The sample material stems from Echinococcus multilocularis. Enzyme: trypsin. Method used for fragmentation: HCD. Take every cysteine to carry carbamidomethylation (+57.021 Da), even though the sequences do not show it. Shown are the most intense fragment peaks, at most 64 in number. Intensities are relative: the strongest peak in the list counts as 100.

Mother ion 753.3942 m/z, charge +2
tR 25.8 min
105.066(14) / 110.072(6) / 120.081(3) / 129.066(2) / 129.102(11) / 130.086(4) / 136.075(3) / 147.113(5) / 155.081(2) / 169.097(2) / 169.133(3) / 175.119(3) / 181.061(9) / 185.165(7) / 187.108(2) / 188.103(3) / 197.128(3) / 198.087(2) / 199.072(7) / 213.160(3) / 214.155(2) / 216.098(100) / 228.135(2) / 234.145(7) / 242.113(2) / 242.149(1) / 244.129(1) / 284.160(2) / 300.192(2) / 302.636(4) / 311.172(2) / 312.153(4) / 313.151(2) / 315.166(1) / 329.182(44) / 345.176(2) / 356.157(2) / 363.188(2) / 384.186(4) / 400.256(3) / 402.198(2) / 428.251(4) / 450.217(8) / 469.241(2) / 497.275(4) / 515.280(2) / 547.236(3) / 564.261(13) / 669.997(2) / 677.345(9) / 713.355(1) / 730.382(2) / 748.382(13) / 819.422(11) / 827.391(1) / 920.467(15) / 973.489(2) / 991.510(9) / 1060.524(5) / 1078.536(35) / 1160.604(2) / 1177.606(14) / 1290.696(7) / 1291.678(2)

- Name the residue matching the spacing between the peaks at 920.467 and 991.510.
  Between the peaks lies a gap of 71.043, matching alanine (A), for which the residue mass is 71.037.

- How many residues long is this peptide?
  Peptide length = 15 residues.

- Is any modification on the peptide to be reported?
  Modifications to report: none.

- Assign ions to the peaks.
  y1 +K (147.11), y2 +S (234.15), y3 +E (363.19), y4 +S (450.22), y5 +N (564.26), y6 +L (677.35), y7 +A (748.38), y8 +A (819.42), y9 +T (920.47), y10 +A (991.51), y11 +S (1078.54), y12 +V (1177.61), y13 +L (1290.70), b2 +SQ (216.10), b3 +L (329.18), b4 +V (428.25), b5 +S (515.28), y1-H2O (129.10), y1-NH3 (130.09), y3-H2O (345.18), y5-NH3 (547.24), y10-H2O (973.49), y11-H2O (1060.52), b2-H2O (198.09), b2-NH3 (199.07), b3-H2O (311.17), b3-NH3 (312.15), b5-H2O (497.28), a2 (188.10), a4 (400.26), internal VS-H2O (169.10), internal LV-CO (185.17), internal VS (187.11), internal LV (213.16), internal QL-CO (214.16), internal LN (228.14), internal QL (242.15), internal ATA (244.13), internal LVS (300.19), internal LNS (315.17)

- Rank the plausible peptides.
  SQLVSATAALNSESK, 99%

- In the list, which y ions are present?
  y1, y2, y3, y4, y5, y6, y7, y8, y9, y10, y11, y12 and y13.

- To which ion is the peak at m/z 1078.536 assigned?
  The m/z 1078.536 peak is y11, meaning the last 11 residues (SATAALNSESK), charge 1+.